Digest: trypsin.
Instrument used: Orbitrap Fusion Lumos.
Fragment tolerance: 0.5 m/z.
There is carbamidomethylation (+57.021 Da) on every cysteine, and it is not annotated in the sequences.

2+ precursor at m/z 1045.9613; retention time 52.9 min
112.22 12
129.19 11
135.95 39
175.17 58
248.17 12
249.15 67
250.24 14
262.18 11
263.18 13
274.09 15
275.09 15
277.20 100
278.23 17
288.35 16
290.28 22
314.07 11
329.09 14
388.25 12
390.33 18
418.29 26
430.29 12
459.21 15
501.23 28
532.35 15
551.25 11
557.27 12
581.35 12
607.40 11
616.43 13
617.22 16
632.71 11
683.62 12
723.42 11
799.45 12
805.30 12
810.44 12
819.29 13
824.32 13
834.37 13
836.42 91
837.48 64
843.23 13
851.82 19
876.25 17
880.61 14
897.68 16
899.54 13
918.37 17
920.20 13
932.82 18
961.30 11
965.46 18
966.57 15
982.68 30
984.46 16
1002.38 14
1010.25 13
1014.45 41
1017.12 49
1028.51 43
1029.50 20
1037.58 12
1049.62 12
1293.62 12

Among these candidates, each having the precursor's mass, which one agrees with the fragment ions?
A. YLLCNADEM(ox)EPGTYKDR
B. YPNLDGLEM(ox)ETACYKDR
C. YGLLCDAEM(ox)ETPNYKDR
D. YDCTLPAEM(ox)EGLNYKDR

Candidate A: YLLCNADEM(ox)EPGTYKDR. Matched b and y ions: 9 for A, 5 for B, 5 for C and 4 for D.

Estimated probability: 0.99
Marked peaks: 175.17 (y1), 249.15 (a2), 277.20 (b2), 290.28 (y2), 390.33 (b3), 418.29 (y3), 532.35 (b4-H2O), 581.35 (y4), 836.42 (y7), 965.46 (y8)